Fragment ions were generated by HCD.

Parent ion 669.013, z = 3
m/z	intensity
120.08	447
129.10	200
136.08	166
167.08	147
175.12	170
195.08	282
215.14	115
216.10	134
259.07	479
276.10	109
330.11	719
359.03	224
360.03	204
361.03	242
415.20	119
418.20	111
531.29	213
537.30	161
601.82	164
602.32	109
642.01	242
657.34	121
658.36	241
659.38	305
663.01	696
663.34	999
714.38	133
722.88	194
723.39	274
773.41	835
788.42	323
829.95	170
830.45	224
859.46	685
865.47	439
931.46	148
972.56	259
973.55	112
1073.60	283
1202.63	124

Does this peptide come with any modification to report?
Yes, it is modified: oxidation on M2.

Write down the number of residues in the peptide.
17 amino acid residues.

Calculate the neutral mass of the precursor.
In daltons, 2004.017, from (m/z − 1.00728) × 3.

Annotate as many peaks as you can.
mz,ion
175.12,y1 +R
418.20,y3 +NE
531.29,y4 +L
659.38,y5 +K
788.42,y6 +E
859.46,y7 +A
972.56,y8 +L
1073.60,y9 +T
537.30,y9^2
1202.63,y10 +E
601.82,y10^2
658.36,y11^2 +L
722.88,y12^2 +E
773.41,y13^2 +T
829.95,y14^2 +L
865.47,y15^2 +A
276.10,b2 +QM[Oxidation]
714.38,y12-NH3^2
259.07,b2-NH3
330.11,b3-NH3
663.01,prec-H2O^3
663.34,prec-NH3^3
215.14,internal LT
723.39,y12^2 M+1
830.45,y14^2 M+1

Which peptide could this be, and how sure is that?
QM[Oxidation]ALTELETLAEKLNER [99%]

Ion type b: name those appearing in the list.
b2.

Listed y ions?
y1, y3, y4, y5, y6, y7, y8, y9, y10, y11, y12, y13, y14 and y15.